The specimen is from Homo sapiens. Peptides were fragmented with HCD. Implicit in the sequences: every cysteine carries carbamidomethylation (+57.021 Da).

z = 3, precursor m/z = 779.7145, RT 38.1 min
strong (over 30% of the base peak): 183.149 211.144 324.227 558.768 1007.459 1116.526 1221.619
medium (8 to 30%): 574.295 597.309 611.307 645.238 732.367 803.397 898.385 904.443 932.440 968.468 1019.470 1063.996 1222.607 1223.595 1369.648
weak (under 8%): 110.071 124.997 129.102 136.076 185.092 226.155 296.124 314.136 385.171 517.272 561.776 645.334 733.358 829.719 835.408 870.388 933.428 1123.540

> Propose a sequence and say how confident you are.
{"PLLPSYHCPGVPSEASAGSGTPR": "99%"}

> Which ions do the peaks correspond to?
[(110.071, "H immonium"), (136.076, "Y immonium"), (183.149, "a2+"), (185.092, "PS internal"), (211.144, "b2+"), (296.124, "PSE-H2O internal"), (314.136, "PSE internal"), (324.227, "b3+"), (385.171, "PSEA internal"), (517.272, "y5+"), (558.768, "y12++"), (561.776, "b10++"), (574.295, "y6+"), (611.307, "b11++"), (645.334, "y7+"), (732.367, "y8+"), (803.397, "y9+"), (932.440, "y10+"), (968.468, "b8+"), (1007.459, "y20++"), (1019.470, "y11+"), (1063.996, "y21++"), (1116.526, "y12+"), (1221.619, "b11+"), (1369.648, "y15+")]

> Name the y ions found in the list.
y5, y6, y7, y8, y9, y10, y11, y12, y15, y20 and y21.